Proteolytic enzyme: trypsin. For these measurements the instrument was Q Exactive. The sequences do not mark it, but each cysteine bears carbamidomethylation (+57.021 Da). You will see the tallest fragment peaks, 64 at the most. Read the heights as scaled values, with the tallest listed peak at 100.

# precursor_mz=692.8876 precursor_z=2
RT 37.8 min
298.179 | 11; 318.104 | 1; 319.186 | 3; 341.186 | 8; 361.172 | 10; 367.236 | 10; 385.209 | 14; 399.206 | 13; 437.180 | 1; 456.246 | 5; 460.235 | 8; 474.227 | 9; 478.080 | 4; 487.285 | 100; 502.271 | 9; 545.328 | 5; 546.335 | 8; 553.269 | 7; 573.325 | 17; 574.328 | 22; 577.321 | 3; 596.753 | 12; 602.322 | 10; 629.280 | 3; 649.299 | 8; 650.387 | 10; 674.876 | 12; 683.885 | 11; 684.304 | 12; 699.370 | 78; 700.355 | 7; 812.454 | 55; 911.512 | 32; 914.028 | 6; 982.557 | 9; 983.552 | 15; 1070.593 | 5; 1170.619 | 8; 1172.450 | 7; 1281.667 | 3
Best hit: LTTSAVLPDPATAK
Confidence: confident, 99%
Formula: C61H105N15O21
Calculated mass: 1383.7609 Da
Error: -0.2 ppm
Protein's organism: Chlamydomonas reinhardtii
Precursor neutral mass: 1383.761 Da
Marked peaks:
mz,ion
298.179,b3-H2O
341.186,y7-H2O^2
361.172,internal TTSA
385.209,b4-H2O
456.246,b5-H2O
487.285,y5
545.328,a6
573.325,b6
602.322,y6
683.885,precursor-H2O^2
699.370,y7
812.454,y8
911.512,y9
982.557,y10
1170.619,y12